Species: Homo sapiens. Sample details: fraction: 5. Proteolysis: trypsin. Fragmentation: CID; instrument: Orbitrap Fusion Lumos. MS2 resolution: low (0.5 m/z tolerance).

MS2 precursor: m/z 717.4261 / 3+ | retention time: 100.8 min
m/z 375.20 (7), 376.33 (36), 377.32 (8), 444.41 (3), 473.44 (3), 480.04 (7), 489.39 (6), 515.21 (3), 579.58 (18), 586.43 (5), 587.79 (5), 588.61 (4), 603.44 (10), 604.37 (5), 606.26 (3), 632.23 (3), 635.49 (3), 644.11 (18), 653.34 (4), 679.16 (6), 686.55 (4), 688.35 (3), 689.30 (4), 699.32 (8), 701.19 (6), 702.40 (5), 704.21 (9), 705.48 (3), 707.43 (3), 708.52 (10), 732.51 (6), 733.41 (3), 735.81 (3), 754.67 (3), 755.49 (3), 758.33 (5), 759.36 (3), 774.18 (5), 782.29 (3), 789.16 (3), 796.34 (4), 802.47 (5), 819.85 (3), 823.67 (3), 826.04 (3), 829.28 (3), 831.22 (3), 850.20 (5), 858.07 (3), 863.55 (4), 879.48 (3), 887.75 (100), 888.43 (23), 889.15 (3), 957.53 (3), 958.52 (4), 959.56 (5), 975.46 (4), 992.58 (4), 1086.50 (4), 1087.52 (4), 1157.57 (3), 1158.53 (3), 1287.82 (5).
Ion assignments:
ion	m/z
y1 +K[TMT6plex]	376.33
y5	863.55
b3 +[TMT6plex]-GVS	473.44
b5 +K[TMT6plex]G	887.75
b9	1287.82
b9++	644.11
b10++ +Q	708.52
b12++ +TE	823.67
b13++ +E	888.43
b10-H2O++	699.32
y1 M+1	377.32
Ranking: {"[TMT6plex]-GVSK[TMT6plex]GSISIQTEEK[TMT6plex]": "very high, 98%"}
PTMs: a TMT 6/10/11-plex tag on the N-terminus, a TMT 6/10/11-plex tag on K4 and a TMT 6/10/11-plex tag on K14; Calculated mass: 2149.2563 Da; Bonds covered: 6 of 13; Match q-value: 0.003; Source protein: Semenogelin-2 (SEMG2, Q02383); Residues: 428-441; Precursor neutral mass: 2149.256 Da; Order not fixed by the main ion series: G1-S3, K4-G5, S6-I9, T11-E12